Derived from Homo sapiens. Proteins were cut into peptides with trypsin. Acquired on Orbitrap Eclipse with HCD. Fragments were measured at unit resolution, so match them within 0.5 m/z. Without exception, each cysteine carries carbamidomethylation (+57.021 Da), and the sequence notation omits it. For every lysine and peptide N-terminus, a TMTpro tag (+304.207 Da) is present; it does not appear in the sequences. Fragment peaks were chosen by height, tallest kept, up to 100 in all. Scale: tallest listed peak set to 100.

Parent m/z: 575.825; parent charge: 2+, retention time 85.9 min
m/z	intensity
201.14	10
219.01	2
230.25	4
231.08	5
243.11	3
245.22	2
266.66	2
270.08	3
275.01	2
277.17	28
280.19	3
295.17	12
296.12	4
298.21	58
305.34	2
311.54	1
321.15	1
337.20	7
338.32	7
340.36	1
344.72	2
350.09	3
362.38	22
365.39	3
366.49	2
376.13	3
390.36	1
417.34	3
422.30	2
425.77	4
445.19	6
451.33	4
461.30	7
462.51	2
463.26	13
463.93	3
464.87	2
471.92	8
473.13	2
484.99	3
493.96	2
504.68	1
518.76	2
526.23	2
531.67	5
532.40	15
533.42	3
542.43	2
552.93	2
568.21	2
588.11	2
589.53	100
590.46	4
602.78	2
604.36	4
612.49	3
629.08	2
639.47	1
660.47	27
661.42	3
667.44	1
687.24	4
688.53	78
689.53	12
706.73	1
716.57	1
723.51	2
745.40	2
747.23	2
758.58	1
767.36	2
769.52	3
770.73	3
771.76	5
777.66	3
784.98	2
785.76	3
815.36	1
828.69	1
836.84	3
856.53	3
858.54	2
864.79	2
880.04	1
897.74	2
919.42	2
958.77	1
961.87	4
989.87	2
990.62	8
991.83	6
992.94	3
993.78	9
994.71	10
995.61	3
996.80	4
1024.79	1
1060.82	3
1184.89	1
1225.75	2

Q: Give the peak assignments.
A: 295.17 y2 +EF, 463.26 y4 +PA, 362.38 b1 +G, 461.30 b2 +V, 532.40 b3 +A, 589.53 b4 +G, 688.53 b5 +V, 856.53 b7 +PA, 277.17 y2-H2O, 445.19 y4-H2O, 660.47 a5, 533.42 b3 iso1, 590.46 b4 iso1, 689.53 b5 iso1

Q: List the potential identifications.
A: GVAGVPAEF
Estimated confidence: firm, 99%
Also possible: none

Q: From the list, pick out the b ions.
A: b1, b2, b3, b4, b5 and b7.

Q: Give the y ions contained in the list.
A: y2 and y4.

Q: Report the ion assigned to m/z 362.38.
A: mz=362.38; ion=b1; description=the first residue (G), charge 1+